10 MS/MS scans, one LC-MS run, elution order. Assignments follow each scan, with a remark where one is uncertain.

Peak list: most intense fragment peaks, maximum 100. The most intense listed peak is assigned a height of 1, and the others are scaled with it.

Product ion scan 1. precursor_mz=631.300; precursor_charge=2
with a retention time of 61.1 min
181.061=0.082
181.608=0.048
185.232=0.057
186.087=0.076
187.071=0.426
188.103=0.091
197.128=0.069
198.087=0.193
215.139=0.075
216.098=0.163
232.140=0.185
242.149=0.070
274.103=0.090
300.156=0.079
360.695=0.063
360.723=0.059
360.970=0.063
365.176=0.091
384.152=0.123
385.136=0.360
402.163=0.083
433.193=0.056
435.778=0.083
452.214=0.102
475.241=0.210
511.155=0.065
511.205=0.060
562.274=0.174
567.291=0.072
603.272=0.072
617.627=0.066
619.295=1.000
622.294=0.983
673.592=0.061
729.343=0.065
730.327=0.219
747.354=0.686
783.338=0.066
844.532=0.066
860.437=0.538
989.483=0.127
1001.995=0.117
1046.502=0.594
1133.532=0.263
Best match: QSGELQGSGWGR
ID confidence: near certain, 99%
Modified residues: none
Neutral mass: 1260.585 Da
What each peak is: QG internal at 186.087 | GE internal at 187.071 | a2 at 188.103 | b2-H2O at 198.087 | b2 at 216.098 | y2 at 232.140 | LQ internal at 242.149 | SGE internal at 274.103 | GEL internal at 300.156 | y7-H2O^2 at 365.176 | b4-H2O at 384.152 | b4-NH3 at 385.136 | b4 at 402.163 | y4 at 475.241 | y5 at 562.274 | y6 at 619.295 | precursor-H2O^2 at 622.294 | y7-H2O at 729.343 | y7-NH3 at 730.327 | y7 at 747.354 | y8 at 860.437 | y9 at 989.483 | y10 at 1046.502 | y11 at 1133.532

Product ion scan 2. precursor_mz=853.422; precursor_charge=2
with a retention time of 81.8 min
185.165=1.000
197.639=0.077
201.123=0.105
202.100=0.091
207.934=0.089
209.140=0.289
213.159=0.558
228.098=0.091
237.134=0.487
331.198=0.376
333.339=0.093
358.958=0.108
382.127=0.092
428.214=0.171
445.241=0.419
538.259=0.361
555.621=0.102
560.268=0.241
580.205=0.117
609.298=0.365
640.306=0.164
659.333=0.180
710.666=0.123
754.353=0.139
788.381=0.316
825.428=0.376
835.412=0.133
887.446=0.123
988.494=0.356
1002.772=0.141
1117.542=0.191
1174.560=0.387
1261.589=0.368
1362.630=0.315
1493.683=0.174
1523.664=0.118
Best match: VIMTSGETVEVDNPSK
ID confidence: near certain, 99%
Modified residues: none
Neutral mass: 1704.829 Da
What each peak is: a2 at 185.165 | TV internal at 201.123 | b2 at 213.159 | y3 at 331.198 | y4-NH3 at 428.214 | b4 at 445.241 | y5 at 560.268 | y6 at 659.333 | y7 at 788.381 | y8 at 887.446 | y9 at 988.494 | y10 at 1117.542 | y11 at 1174.560 | b12 at 1261.589 | y13 at 1362.630 | y14 at 1493.683

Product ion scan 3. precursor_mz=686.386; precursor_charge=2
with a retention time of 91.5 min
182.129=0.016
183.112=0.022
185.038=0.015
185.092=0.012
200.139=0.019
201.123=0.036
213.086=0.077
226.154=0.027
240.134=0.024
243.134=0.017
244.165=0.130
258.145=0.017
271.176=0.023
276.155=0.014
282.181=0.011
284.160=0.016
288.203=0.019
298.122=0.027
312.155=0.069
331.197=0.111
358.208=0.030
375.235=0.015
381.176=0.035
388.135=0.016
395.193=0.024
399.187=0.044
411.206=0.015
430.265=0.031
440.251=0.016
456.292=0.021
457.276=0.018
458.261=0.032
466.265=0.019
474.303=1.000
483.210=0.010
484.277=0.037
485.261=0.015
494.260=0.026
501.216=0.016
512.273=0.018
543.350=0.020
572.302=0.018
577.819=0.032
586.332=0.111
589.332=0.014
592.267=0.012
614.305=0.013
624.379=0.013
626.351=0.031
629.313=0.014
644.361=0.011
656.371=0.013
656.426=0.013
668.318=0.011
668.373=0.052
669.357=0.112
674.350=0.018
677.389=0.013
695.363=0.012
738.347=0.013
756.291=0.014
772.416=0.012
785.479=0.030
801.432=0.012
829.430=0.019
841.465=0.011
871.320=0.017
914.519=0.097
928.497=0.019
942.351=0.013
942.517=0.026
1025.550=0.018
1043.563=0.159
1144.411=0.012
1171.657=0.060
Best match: SLKEEELIVSPK
ID confidence: very likely, 90%
Modified residues: none
Neutral mass: 1370.757 Da
What each peak is: b2-H2O at 183.112 | b2 at 201.123 | y2-H2O at 226.154 | y2 at 244.165 | VSP internal at 284.160 | y3 at 331.197 | EEE internal at 388.135 | y4 at 430.265 | b4-H2O at 440.251 | b4 at 458.261 | EELI internal at 485.261 | EEEL internal at 501.216 | y5 at 543.350 | y10-NH3^2 at 577.819 | y10^2 at 586.332 | precursor-H2O^2 at 677.389 | y7 at 785.479 | a7 at 801.432 | b7 at 829.430 | y8 at 914.519 | b8 at 942.517 | y9-H2O at 1025.550 | y9 at 1043.563 | y10 at 1171.657

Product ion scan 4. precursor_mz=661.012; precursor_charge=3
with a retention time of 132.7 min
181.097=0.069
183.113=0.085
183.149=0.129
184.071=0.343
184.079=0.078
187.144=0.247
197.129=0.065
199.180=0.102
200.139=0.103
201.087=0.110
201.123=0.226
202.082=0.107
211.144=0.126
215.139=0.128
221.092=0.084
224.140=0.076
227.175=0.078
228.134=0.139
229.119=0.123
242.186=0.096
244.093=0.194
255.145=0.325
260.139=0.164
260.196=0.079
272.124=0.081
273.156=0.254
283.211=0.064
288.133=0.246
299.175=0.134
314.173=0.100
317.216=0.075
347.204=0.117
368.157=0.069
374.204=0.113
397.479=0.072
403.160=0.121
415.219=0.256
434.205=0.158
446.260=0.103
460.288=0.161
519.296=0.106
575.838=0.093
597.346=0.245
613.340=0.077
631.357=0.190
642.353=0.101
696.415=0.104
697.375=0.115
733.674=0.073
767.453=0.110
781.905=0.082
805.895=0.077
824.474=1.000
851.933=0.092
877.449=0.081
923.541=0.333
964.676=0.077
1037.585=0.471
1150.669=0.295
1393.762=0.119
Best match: GSGVTWDQLNVGAVHLTAR
ID confidence: near certain, 99%
Modified residues: none
Neutral mass: 1980.014 Da
What each peak is: VT-H2O internal at 183.113 | b3-H2O at 184.071 | LT-CO internal at 187.144 | LT-H2O internal at 197.129 | LN-CO internal at 200.139 | VT internal at 201.123 | b3 at 202.082 | LT internal at 215.139 | LN internal at 228.134 | DQ internal at 244.093 | TW-CO internal at 260.139 | TW internal at 288.133 | y5^2 at 299.175 | y3 at 347.204 | TWD internal at 403.160 | y4 at 460.288 | y10^2 at 519.296 | y11^2 at 575.838 | y5 at 597.346 | y12-NH3^2 at 631.357 | y6 at 696.415 | y13^2 at 697.375 | y7 at 767.453 | y14-NH3^2 at 781.905 | y8 at 824.474 | y9 at 923.541 | y10 at 1037.585 | y11 at 1150.669 | y13 at 1393.762

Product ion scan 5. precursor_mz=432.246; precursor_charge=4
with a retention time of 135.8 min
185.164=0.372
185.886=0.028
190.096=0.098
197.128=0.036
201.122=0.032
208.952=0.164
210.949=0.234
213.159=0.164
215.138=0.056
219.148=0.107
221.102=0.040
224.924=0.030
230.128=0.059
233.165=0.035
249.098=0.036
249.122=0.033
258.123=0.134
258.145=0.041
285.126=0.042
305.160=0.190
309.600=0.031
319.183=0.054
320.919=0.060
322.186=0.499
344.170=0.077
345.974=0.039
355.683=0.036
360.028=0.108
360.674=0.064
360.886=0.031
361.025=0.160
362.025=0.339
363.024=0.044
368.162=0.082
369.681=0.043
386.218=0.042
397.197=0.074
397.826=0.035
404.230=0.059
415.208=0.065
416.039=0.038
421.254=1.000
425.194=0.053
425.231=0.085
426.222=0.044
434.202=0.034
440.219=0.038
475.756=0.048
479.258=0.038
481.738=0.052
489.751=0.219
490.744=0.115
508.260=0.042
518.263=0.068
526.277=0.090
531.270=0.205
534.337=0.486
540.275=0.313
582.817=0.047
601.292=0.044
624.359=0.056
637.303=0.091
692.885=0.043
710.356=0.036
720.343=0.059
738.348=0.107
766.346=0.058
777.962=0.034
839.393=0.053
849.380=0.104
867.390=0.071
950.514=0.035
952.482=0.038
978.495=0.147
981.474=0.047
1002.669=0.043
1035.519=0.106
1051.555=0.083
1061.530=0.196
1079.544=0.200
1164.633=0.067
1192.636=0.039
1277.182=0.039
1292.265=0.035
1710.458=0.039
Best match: VLEHVRDETIIVFR
ID confidence: near certain, 99%
Modified residues: none
Neutral mass: 1724.955 Da
What each peak is: a2 at 185.164 | TI-H2O internal at 197.128 | b2 at 213.159 | TI internal at 215.138 | y2-NH3 at 305.160 | y2 at 322.186 | y3-NH3 at 404.230 | y3 at 421.254 | b7^2 at 425.231 | b4 at 479.258 | b8^2 at 489.751 | HVRD internal at 508.260 | b9-H2O^2 at 531.270 | y4 at 534.337 | b9^2 at 540.275 | y10^2 at 624.359 | y11^2 at 692.885 | b8 at 978.495 | a9 at 1051.555 | b9-H2O at 1061.530 | b9 at 1079.544 | a10 at 1164.633 | b10 at 1192.636

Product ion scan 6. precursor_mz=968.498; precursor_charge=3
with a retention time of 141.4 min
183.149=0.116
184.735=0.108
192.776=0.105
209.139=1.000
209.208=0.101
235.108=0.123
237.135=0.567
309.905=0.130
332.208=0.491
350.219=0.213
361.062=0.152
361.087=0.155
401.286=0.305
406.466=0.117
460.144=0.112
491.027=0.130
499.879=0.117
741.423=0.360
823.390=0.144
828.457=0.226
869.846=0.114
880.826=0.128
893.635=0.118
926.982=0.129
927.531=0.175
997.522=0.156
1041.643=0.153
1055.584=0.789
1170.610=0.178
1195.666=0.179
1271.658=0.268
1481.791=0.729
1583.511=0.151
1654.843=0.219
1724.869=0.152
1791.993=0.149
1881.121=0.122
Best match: HVLATEGDEVKAGDPLTDGAVSPQDILR
ID confidence: very likely, 90%
Modified residues: none
Neutral mass: 2902.472 Da
What each peak is: a2 at 209.139 | b2 at 237.135 | b3-H2O at 332.208 | b3 at 350.219 | y3 at 401.286 | y6 at 741.423 | b8 at 823.390 | y7 at 828.457 | y18^2 at 926.982 | y8 at 927.531 | y10 at 1055.584 | y11 at 1170.610 | y12 at 1271.658 | y14 at 1481.791 | y17 at 1724.869

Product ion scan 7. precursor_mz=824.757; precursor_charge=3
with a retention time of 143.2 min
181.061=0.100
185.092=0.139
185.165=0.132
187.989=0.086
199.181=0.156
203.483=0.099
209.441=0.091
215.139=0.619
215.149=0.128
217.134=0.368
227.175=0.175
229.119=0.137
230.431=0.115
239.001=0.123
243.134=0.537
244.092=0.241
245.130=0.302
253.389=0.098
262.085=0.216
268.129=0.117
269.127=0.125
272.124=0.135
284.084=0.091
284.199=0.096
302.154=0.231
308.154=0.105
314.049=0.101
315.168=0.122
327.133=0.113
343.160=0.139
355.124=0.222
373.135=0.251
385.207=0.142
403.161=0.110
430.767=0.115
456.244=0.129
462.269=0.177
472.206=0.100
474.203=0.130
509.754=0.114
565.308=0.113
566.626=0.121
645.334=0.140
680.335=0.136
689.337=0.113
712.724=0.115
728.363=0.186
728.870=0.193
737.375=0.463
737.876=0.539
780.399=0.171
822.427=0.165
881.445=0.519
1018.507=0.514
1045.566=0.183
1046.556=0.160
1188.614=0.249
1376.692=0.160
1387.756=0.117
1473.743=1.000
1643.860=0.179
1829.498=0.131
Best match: IEAGDVMIGLPSTGLHTNGYSLAR
ID confidence: very likely, 90%
Modified residues: none
Neutral mass: 2471.249 Da
What each peak is: PS internal at 185.092 | a2 at 215.139 | b2 at 243.134 | AGD internal at 244.092 | MI internal at 245.130 | GDV internal at 272.124 | IGL internal at 284.199 | MIG internal at 302.154 | AGDV internal at 343.160 | EAGD internal at 373.135 | GDVM internal at 403.161 | PSTGL internal at 456.244 | y9^2 at 509.754 | y12^2 at 645.334 | y13-NH3^2 at 680.335 | y14-H2O^2 at 728.363 | y14-H2O^2 M+1 at 728.870 | y14^2 at 737.375 | y14^2 M+1 at 737.876 | y7 at 780.399 | y16^2 at 822.427 | y8 at 881.445 | y9 at 1018.507 | y11 at 1188.614 | y13 at 1376.692 | y14 at 1473.743 | y16 at 1643.860

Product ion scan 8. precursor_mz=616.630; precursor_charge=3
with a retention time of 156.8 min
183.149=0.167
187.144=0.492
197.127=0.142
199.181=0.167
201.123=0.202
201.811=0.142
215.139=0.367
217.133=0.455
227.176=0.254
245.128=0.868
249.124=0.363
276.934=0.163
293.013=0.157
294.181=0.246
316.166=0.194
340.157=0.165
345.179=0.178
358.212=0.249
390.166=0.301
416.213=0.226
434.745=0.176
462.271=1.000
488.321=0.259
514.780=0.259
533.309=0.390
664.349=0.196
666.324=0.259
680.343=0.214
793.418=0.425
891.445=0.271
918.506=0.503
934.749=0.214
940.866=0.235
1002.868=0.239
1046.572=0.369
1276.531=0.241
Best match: LTPFISSM[Oxidation]GSM[Oxidation]MAPAFK
ID confidence: toss-up, 40%
Other contenders: LTPFISSM[Oxidation]GSMM[Oxidation]APAFK [long shot, 25%]; LTPFISSMGSM[Oxidation]M[Oxidation]APAFK [long shot, 20%]
The fragments leave the site open.
Neutral mass: 1846.868 Da
What each peak is for the leading candidate: a2 at 187.144 | b2-H2O at 197.127 | b2 at 215.139 | y2 at 294.181 | PAF internal at 316.166 | PFI internal at 358.212 | y4 at 462.271 | y5 at 533.309 | y6 at 664.349 | y9-CH4SO at 891.445 | y12 at 1276.531

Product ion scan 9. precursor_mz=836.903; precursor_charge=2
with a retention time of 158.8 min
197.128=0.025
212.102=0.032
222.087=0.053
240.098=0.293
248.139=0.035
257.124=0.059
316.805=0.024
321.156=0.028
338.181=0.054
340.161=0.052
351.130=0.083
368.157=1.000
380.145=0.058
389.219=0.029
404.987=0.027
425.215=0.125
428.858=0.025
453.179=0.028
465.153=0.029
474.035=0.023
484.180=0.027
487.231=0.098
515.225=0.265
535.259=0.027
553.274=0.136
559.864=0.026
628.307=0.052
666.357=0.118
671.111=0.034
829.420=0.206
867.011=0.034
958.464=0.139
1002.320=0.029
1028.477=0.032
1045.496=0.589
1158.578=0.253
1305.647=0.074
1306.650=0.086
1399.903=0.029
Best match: [Gln->pyro-Glu]-QQQFLSEYLQSYR
ID confidence: near certain, 99%
Modified residues: cyclisation to pyroglutamate on the N-terminus
Neutral mass: 1671.791 Da
What each peak is: a2 at 212.102 | b2-H2O at 222.087 | b2 at 240.098 | QQ internal at 257.124 | y2-NH3 at 321.156 | y2 at 338.181 | a3 at 340.161 | b3-NH3 at 351.130 | b3 at 368.157 | SEY internal at 380.145 | QFL internal at 389.219 | y3 at 425.215 | a4 at 487.231 | b4 at 515.225 | y4-H2O at 535.259 | y4 at 553.274 | b5 at 628.307 | y5 at 666.357 | y6 at 829.420 | y7 at 958.464 | y8-NH3 at 1028.477 | y8 at 1045.496 | y9 at 1158.578 | y10 at 1305.647 | y10 M+1 at 1306.650

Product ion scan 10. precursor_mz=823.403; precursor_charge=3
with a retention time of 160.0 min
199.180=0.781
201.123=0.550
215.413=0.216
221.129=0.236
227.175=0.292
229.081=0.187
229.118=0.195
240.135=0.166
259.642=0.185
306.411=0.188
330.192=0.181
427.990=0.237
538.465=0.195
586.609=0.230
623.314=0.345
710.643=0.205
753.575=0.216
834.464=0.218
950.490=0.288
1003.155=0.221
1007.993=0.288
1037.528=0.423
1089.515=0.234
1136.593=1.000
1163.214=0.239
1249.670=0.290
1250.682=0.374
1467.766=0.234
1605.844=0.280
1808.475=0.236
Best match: LIYTGM[Oxidation]EEEHIVSDVIYGVER
ID confidence: very likely, 90%
Modified residues: oxidation on M6
Neutral mass: 2467.187 Da
What each peak is: a2 at 199.180 | b2 at 227.175 | y5 at 623.314 | y8 at 950.490 | y9 at 1037.528 | y10 at 1136.593 | y11 at 1249.670 | y11 M+1 at 1250.682

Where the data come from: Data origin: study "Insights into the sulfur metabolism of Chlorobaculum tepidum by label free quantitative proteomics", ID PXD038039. The sample was obtained from Chlorobaculum tepidum TLS. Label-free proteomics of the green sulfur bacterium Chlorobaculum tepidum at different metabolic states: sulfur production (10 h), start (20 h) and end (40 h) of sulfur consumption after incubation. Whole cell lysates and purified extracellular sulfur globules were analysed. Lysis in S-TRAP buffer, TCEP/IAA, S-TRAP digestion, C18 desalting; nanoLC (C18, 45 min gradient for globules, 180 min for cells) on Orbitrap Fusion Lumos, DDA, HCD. Sample details: material: whole cell lysate; time: 40 hours post incubation. The enzyme used for digestion was trypsin. Fragmentation = HCD.